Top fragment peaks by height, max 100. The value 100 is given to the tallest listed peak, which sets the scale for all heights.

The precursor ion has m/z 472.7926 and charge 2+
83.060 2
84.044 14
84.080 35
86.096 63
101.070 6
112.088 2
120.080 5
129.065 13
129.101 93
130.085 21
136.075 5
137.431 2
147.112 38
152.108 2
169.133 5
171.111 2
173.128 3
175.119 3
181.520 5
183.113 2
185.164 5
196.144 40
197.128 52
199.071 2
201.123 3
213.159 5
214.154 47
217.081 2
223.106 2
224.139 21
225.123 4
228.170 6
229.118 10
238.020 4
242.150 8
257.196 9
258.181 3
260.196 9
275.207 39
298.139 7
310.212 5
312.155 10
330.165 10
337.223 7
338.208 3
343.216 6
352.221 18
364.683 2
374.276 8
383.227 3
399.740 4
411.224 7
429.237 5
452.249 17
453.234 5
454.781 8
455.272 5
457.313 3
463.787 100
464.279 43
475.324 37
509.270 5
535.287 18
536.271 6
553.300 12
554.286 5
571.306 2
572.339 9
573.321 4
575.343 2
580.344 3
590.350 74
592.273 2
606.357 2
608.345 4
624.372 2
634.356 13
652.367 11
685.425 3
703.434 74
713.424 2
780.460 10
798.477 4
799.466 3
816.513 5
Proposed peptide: QIIDTVKK (prob. 0.99)
Chemical formula: C42H77N11O13; Calculated monoisotopic mass: 943.5702 Da; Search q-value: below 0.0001; Taxon: Pisum sativum; Neutral mass: 943.571 Da
Assigned peaks: 147.112: y1, 275.207: y2, 374.276: y3, 475.324: y4, 590.350: y5, 703.434: y6, 352.221: y6++, 816.513: y7, 242.150: b2, 571.306: b5, 798.477: b7, 399.740: b7++, 129.101: y1-H2O, 130.085: y1-NH3, 257.196: y2-H2O, 258.181: y2-NH3, 457.313: y4-H2O, 572.339: y5-H2O, 573.321: y5-NH3, 685.425: y6-H2O, 343.216: y6-H2O++, 224.139: b2-H2O, 225.123: b2-NH3, 337.223: b3-H2O, 338.208: b3-NH3, 452.249: b4-H2O, 453.234: b4-NH3, 553.300: b5-H2O, 554.286: b5-NH3, 652.367: b6-H2O, 780.460: b7-H2O, 101.070: a1, 214.154: a2, 463.787: precursor-H2O++, 464.279: precursor-NH3++, 173.128: int. TV-CO, 183.113: int. TV-H2O, 199.071: int. DT-H2O, 201.123: int. TV, 217.081: int. DT, 228.170: int. VK, 229.118: int. ID, 312.155: int. IDT-H2O, 330.165: int. IDT, 429.237: int. IDTV, 84.044: imm(Q-NH3), 84.080: imm(K-NH3), 86.096: imm(L/I)

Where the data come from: Origin (species): Lathyrus oleraceus. Digestion protease: trypsin. Mass spectrometer used: Orbitrap Eclipse.